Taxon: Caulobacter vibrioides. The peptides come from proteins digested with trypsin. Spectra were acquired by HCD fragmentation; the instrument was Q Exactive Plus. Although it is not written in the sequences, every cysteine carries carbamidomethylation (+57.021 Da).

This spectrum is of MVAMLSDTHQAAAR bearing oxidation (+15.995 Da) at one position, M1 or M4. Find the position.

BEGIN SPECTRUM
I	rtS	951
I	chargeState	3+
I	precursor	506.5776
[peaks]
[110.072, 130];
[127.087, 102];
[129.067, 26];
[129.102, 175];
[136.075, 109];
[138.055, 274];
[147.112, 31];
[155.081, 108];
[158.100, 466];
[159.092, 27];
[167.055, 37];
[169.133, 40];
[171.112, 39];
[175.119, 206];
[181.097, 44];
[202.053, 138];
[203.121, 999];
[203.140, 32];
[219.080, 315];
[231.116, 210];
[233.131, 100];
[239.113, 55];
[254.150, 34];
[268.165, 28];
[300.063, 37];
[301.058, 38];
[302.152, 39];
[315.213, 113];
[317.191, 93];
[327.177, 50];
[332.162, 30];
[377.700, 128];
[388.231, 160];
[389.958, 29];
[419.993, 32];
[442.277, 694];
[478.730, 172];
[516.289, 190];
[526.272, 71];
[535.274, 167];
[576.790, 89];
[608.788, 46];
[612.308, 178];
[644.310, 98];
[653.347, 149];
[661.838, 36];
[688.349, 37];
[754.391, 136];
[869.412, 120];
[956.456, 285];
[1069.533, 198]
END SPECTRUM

b2 at 231.116, y11++ at 608.788 and y12++ at 644.310 will fit M4 but will not fit M1. The modified residue is M4: MVAM[Oxidation]LSDTHQAAAR.

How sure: 99%
Annotation: [(110.07, "imm(H)"), (171.11, "internal VA"), (175.12, "y1"), (203.12, "a2"), (219.08, "internal AM[Oxidation]"), (231.12, "b2"), (239.11, "internal TH"), (302.15, "b3"), (317.19, "y3"), (327.18, "y6++"), (332.16, "internal AM[Oxidation]L"), (377.70, "y7++"), (388.23, "y4"), (478.73, "y9++"), (516.29, "y5"), (526.27, "y10-H2O++"), (535.27, "y10++"), (576.79, "y11-CH4SO++"), (608.79, "y11++"), (612.31, "y12-CH4SO++"), (644.31, "y12++"), (653.35, "y6"), (754.39, "y7"), (869.41, "y8"), (956.46, "y9"), (1069.53, "y10")]